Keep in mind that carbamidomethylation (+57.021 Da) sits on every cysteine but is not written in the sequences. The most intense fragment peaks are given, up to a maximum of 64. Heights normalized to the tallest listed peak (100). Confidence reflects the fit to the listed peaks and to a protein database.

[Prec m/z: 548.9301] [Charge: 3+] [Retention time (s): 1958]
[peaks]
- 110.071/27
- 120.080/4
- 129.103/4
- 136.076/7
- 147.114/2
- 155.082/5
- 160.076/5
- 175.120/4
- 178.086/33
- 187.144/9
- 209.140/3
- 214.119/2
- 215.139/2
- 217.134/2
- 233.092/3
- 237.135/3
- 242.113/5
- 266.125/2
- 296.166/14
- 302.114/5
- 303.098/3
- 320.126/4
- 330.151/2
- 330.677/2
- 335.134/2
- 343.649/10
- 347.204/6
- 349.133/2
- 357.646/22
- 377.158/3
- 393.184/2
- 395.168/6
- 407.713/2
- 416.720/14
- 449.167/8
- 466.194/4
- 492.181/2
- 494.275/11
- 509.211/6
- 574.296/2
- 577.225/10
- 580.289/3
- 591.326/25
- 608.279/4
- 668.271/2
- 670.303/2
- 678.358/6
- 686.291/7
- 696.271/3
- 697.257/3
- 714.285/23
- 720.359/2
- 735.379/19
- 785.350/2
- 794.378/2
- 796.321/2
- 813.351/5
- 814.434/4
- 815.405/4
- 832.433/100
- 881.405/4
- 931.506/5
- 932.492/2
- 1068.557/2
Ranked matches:
- [+42.0106]-YNEQHVPGSPFTAR, 0.99
Modifications: acetylation on the N-terminus; Monoisotopic mass: 1643.7692 Da; Matched intensity: 86%; Cleavages seen: 12 of 13; Organism: Homo sapiens
What each peak is:
imm. H: 110.071
imm. F: 120.080
imm. Y: 136.076
internal PG: 155.082
y1: 175.120
a1: 178.086
internal HV-CO: 209.140
internal HV: 237.135
internal PGS: 242.113
internal QH: 266.125
y5^2: 296.166
b2-H2O: 302.114
b2-NH3: 303.098
b2: 320.126
y6-H2O^2: 330.677
y3: 347.204
b5-NH3^2: 349.133
b5^2: 357.646
internal EQH-H2O: 377.158
internal EQH: 395.168
y8-H2O^2: 407.713
y8^2: 416.720
b3: 449.167
y4: 494.275
internal NEQH: 509.211
y5-NH3: 574.296
b4: 577.225
y5: 591.326
y6: 678.358
a5: 686.291
b5-H2O: 696.271
b5-NH3: 697.257
b5: 714.285
y13^2: 720.359
y7: 735.379
b6-NH3: 796.321
b6: 813.351
y8-NH3: 815.405
y8: 832.433
y9: 931.506
y10: 1068.557

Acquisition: The sample was taken from Homo sapiens. The sample was digested using trypsin. Tandem mass spectra were obtained by HCD.